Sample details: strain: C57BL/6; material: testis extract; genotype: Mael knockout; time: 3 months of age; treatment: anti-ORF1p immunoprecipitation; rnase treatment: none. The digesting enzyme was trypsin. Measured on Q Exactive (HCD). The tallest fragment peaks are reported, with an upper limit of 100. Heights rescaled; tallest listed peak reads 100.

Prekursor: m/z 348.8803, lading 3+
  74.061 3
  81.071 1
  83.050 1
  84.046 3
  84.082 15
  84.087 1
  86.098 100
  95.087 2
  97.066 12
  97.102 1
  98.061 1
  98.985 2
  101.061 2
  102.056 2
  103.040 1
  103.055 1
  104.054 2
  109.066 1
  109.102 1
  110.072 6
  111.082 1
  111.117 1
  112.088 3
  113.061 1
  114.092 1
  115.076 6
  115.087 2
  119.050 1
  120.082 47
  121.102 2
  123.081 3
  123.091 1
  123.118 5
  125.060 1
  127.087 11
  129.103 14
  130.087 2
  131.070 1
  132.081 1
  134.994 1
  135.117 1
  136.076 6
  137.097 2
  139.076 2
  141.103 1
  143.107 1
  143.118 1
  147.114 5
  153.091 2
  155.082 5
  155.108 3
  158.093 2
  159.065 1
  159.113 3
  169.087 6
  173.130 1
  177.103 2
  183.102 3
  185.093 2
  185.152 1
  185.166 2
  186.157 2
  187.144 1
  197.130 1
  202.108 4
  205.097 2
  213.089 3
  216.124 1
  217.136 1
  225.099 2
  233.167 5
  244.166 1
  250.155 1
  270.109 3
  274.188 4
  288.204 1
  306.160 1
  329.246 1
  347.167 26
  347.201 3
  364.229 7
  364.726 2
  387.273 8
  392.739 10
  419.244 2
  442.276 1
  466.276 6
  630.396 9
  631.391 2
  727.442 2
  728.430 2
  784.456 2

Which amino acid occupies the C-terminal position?
The residue is arginine (R).

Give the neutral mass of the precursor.
1043.619 Da, found by subtracting 1.00728 from the m/z and multiplying the difference by 3.

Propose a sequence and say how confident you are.
* IFGPDKLVR - 99%

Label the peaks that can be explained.
84.08,immonium K-NH3
86.10,immonium L/I
112.09,immonium R-NH3
120.08,immonium F
127.09,int(GP-CO)
155.08,int(GP)
158.09,y1-NH3
177.10,int(FG-CO)
185.09,int(PD-CO)
205.10,int(FG)
213.09,int(PD)
233.17,a2
270.11,int(GPD)
274.19,y2
364.23,y6++
387.27,y3
392.74,y7++
466.28,y8++
630.40,y5

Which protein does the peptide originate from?
DNA repair protein XRCC1 (Xrcc1, Q60596), residues 112 to 120.

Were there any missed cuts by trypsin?
After K6; 1 in total.